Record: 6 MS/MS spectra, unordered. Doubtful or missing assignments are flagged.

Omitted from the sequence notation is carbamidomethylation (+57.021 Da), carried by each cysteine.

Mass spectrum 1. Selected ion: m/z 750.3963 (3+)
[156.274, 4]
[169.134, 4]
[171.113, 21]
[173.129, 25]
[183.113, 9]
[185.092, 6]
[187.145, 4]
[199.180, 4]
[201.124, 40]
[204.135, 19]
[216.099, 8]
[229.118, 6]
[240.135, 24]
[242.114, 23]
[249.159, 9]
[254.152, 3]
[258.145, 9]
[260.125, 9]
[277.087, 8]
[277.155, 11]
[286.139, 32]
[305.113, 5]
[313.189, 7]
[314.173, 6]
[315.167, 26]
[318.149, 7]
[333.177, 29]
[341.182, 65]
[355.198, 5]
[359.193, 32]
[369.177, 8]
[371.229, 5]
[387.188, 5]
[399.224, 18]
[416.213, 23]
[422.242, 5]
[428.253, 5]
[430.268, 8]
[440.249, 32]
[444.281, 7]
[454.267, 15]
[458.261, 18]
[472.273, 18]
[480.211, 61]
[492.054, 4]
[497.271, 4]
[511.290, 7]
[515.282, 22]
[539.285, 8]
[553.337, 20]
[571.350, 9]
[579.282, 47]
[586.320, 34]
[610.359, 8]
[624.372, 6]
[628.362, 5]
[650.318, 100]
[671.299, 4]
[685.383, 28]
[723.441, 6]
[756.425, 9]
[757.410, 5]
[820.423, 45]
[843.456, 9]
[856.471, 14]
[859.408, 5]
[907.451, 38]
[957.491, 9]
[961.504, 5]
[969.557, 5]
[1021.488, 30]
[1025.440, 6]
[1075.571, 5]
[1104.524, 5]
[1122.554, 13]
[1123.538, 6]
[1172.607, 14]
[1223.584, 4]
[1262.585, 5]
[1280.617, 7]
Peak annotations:
- 204.135: y2+ +GK
- 333.177: y3+ +E
- 480.211: y4+ +M[Oxidation]
- 579.282: y5+ +V
- 650.318: y6+ +A
- 820.423: y8+ +AV
- 907.451: y9+ +S
- 1021.488: y10+ +N
- 1122.554: y11+ +T
- 1223.584: y12+ +T
- 1280.617: y13+ +G
- 1075.571: y22++
- 201.124: b2+ +VT
- 258.145: b3+ +G
- 359.193: b4+ +T
- 458.261: b5+ +V
- 571.350: b6+ +I
- 628.362: b7+ +G
- 856.471: b9+ +ID
- 969.557: b10+ +L
- 315.167: y3-H2O+
- 416.213: y4-CH4SO+
- 515.282: y5-CH4SO+
- 586.320: y6-CH4SO+
- 756.425: y8-CH4SO+
- 843.456: y9-CH4SO+
- 1104.524: y11-H2O+
- 1262.585: y13-H2O+
- 183.113: b2-H2O+
- 240.135: b3-H2O+
- 341.182: b4-H2O+
- 440.249: b5-H2O+
- 553.337: b6-H2O+
- 610.359: b7-H2O+
- 723.441: b8-H2O+
- 173.129: a2+
- 430.268: a5+
- 171.113: internal IG
- 216.099: internal TN
- 229.118: internal ID
- 242.114: internal TGT-H2O
- 260.125: internal TGT
- 277.087: internal M[Oxidation]E
- 286.139: internal GID
- 318.149: internal AVM[Oxidation]
- 371.229: internal GTVI
- 387.188: internal DLGT
- 399.224: internal IGID
Sequence: VTGTVIGIDLGTTNSAVAVM[Oxidation]EGK
Estimated confidence: 0.99
Elemental formula: C95H165N25O35S; Error: +2.2 ppm; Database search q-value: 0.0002; Order not shown by the fragments: I8-D9, A16-V17, G22-K23

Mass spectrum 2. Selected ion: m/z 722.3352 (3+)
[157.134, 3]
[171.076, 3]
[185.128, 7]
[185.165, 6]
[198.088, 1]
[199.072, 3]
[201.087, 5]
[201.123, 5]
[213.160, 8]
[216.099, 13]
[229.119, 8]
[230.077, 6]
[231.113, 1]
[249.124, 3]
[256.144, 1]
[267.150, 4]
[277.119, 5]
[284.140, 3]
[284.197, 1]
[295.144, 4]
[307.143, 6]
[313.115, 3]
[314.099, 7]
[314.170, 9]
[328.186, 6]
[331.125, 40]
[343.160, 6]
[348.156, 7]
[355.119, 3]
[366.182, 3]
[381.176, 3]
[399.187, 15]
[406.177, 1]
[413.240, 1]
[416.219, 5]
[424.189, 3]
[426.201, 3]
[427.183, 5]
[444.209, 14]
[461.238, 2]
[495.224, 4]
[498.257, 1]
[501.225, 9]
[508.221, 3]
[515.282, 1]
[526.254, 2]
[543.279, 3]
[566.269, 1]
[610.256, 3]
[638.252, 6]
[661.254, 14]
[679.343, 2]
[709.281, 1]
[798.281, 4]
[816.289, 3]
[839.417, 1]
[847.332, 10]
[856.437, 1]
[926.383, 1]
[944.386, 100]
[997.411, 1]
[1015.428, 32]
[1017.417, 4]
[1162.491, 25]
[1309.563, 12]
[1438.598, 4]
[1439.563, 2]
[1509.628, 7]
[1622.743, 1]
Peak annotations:
- 307.143: y2+ +CK
- 501.225: y4+ +GH
- 661.254: y5+ +C
- 847.332: y6+ +W
- 944.386: y7+ +P
- 1015.428: y8+ +A
- 508.221: y8++
- 1162.491: y9+ +F
- 1309.563: y10+ +F
- 1438.598: y11+ +E
- 1509.628: y12+ +A
- 1622.743: y13+ +L
- 216.099: b2+ +TN
- 331.125: b3+ +D
- 444.209: b4+ +L
- 543.279: b5+ +V
- 856.437: b8+ +LAE
- 198.088: b2-H2O+
- 199.072: b2-NH3+
- 313.115: b3-H2O+
- 314.099: b3-NH3+
- 426.201: b4-H2O+
- 427.183: b4-NH3+
- 526.254: b5-NH3+
- 839.417: b8-NH3+
- 515.282: a5+
- 157.134: internal LA-CO
- 185.128: internal LA
- 185.165: internal LV-CO
- 201.087: internal AE
- 201.123: internal DL-CO
- 213.160: internal LV
- 229.119: internal DL
- 230.077: internal ND
- 249.124: internal EF-CO
- 256.144: internal PW-CO
- 267.150: internal FF-CO
- 277.119: internal EF
- 284.140: internal PW
- 284.197: internal VLA
- 295.144: internal FF
- 314.170: internal LAE
- 328.186: internal DLV
- 343.160: internal NDL
- 348.156: internal AEF
- 355.119: internal CGH
- 366.182: internal FFA
- 406.177: internal EFF-H2O
- 413.240: internal VLAE
- 424.189: internal EFF
- 461.238: internal LAEF
- 495.224: internal AEFF
- 638.252: internal PWCGH
- 798.281: internal PWCGHC
Sequence: TNDLVLAEFFAPWCGHCK
Estimated confidence: 0.95
Elemental formula: C98H141N25O27S2; Error: -1.5 ppm; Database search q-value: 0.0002; Order not shown by the fragments: T1-N2, G15-H16, C17-K18

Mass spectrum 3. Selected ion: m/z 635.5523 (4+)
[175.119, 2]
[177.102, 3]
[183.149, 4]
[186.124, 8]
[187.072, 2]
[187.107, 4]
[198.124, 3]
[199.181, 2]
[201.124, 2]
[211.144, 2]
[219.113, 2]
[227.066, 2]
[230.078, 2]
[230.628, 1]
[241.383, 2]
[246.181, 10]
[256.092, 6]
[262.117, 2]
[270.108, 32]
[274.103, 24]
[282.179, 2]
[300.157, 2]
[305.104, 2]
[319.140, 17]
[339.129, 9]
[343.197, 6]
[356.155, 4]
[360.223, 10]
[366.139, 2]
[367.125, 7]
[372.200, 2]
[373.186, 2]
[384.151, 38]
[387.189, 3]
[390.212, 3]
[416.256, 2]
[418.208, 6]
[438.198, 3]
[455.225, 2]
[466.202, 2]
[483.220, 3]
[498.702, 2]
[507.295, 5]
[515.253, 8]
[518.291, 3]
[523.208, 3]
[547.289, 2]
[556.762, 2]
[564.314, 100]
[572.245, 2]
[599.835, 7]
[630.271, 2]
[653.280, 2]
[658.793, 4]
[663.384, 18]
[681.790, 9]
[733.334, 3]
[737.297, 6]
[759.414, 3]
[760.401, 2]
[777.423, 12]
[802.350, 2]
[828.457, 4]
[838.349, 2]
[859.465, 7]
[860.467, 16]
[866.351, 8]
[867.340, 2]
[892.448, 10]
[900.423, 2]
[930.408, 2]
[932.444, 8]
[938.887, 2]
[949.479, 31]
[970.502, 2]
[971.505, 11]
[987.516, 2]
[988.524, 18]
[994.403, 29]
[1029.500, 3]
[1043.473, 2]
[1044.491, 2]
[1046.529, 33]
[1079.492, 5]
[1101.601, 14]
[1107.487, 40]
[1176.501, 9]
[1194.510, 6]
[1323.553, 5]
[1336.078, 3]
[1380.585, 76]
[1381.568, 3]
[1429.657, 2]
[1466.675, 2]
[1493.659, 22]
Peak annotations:
- 246.181: y2+ +VK
- 360.223: y3+ +N
- 507.295: y4+ +F
- 564.314: y5+ +G
- 663.384: y6+ +V
- 777.423: y7+ +N
- 892.448: y8+ +D
- 949.479: y9+ +G
- 1046.529: y10+ +P
- 556.762: y20++++
- 187.107: b2+ +SV
- 737.297: b6+
- 866.351: b7+ +E
- 994.403: b8+ +Q
- 1107.487: b9+ +L
- 1194.510: b10+ +S
- 1323.553: b11+ +E
- 1380.585: b12+ +G
- 1493.659: b13+ +L
- 343.197: y3-NH3+
- 547.289: y5-NH3+
- 760.401: y7-NH3+
- 932.444: y9-NH3+
- 1029.500: y10-NH3+
- 515.253: y10-NH3++
- 802.350: b7-CH4SO+
- 1176.501: b10-H2O+
- 653.280: b11-H2O++
- 681.790: b12-H2O++
- 930.408: b17-NH3++
- 838.349: a7+
- 1079.492: a9+
- 183.149: internal LP-CO
- 187.072: internal EG
- 201.124: internal LS
- 211.144: internal LP
- 230.078: internal DN
- 256.092: internal SEG-H2O
- 262.117: internal FN
- 270.108: internal PGD
- 274.103: internal SEG
- 300.157: internal EGL
- 319.140: internal GFN
- 384.151: internal PGDN
- 387.189: internal LSEG
- 418.208: internal NVGF
- 483.220: internal PGDNV
Sequence: SVEM[Oxidation]HHEQLSEGLPGDNVGFNVK
Estimated confidence: 0.99
Elemental formula: C108H167N31O38S; Error: -0.3 ppm; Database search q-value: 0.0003; Order not shown by the fragments: S1-V2, M4-H6, V22-K23

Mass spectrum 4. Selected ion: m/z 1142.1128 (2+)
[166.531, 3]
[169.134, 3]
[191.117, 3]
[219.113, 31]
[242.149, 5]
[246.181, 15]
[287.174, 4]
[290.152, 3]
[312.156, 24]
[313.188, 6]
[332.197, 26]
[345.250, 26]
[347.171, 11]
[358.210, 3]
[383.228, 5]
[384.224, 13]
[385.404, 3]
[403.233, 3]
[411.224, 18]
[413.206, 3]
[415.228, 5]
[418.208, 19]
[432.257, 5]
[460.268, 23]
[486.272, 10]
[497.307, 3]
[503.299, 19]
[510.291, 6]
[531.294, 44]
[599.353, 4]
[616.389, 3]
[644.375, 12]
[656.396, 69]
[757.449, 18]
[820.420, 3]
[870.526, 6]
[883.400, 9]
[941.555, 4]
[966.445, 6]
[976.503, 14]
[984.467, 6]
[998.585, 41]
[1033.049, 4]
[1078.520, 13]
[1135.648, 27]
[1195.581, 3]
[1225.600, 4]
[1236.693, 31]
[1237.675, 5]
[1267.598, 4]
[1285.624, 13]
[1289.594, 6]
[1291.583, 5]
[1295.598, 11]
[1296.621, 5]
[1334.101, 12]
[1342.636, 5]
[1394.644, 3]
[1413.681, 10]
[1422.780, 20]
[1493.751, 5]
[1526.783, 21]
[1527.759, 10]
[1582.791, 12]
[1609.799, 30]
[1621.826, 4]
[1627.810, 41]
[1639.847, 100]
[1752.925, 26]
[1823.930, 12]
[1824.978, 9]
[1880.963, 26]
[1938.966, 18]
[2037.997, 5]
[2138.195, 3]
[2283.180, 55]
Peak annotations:
- 246.181: y2+ +VK
- 345.250: y3+ +V
- 460.268: y4+ +D
- 656.396: y6+ +PV
- 757.449: y7+ +T
- 870.526: y8+ +L
- 941.555: y9+ +A
- 998.585: y10+ +G
- 1135.648: y11+ +H
- 1236.693: y12+ +T
- 1422.780: y14+ +SV
- 1639.847: y16+ +GC
- 820.420: y16++
- 1752.925: y17+ +I
- 1880.963: y19+ +GA
- 976.503: y20++ +A
- 1033.049: y21++ +L
- 219.113: b2+ +FA
- 332.197: b3+ +L
- 403.233: b4+ +A
- 531.294: b6+ +GA
- 644.375: b7+ +I
- 1285.624: b13+
- 1342.636: b14+ +G
- 1413.681: b15+ +A
- 1526.783: b16+ +L
- 1627.810: b17+ +T
- 1823.930: b19+ +PV
- 1938.966: b20+ +D
- 1621.826: y16-H2O+
- 1609.799: b17-H2O+
- 191.117: a2+
- 503.299: a6+
- 242.149: internal LAG
- 312.156: internal PVD
- 313.188: internal ALAG
- 383.228: internal ALTP
- 411.224: internal PVDV
- 510.291: internal PVDVV
Sequence: FALAGAIGCSVTHGALTPVDVVK
Estimated confidence: 0.99
Elemental formula: C102H167N27O30S; Error: +0.8 ppm; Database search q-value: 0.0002; Order not shown by the fragments: F1-A2, G5-A6, G8-C9, S10-V11, P18-V19, V22-K23

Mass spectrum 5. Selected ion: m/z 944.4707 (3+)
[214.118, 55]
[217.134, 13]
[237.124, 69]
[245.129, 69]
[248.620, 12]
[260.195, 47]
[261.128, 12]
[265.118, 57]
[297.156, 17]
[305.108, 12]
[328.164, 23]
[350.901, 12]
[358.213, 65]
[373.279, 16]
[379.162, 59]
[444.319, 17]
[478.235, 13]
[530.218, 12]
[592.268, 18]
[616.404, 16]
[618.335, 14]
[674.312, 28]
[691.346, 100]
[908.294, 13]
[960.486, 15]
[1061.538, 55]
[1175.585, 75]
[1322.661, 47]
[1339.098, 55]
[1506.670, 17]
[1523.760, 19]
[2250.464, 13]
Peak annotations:
- 260.195: y2+ +IK
- 373.279: y3+ +I
- 444.319: y4+ +A
- 616.404: y6+ +TA
- 960.486: y9+ +NDD
- 1061.538: y10+ +T
- 1175.585: y11+ +N
- 1322.661: y12+ +F
- 1523.760: y14+ +NS
- 265.118: b2+ +TY
- 379.162: b3+ +N
- 478.235: b4+ +V
- 592.268: b5+ +N
- 691.346: b6+ +V
- 674.312: b6-NH3+
- 237.124: a2+
- 214.118: internal NV
- 217.134: internal PF-CO
- 245.129: internal PF
- 261.128: internal LM[Oxidation]
- 328.164: internal NVN
- 358.213: internal PFI
- 618.335: internal PFILM[Oxidation]
Sequence: TYNVNVPFILM[Oxidation]NSFNTNDDTAAIIK
Estimated confidence: 0.99
Elemental formula: C126H195N31O41S; Error: +1.9 ppm; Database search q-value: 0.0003; Order not shown by the fragments: T1-Y2, P7-M11, N12-S13, N17-D19, T20-A21, I24-K25

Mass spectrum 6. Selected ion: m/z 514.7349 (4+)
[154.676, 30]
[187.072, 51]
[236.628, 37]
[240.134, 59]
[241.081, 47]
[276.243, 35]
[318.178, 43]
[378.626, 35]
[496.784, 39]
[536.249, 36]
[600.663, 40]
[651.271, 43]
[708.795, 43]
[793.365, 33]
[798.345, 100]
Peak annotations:
- 318.178: y3+ +GNK
- 536.249: y5+ +AM[Oxidation]
- 651.271: y6+ +D
- 798.345: y7+ +F
Sequence: LKADEGEEEEKFDAM[Oxidation]GNK
Estimated confidence: 0.60

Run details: Derived from Verticillium dahliae JR2. Cleaved with trypsin. Acquisition was done on Q Exactive HF. Peaks come from MaxQuant's processed lists, in which most multiply charged fragments are given as 1+.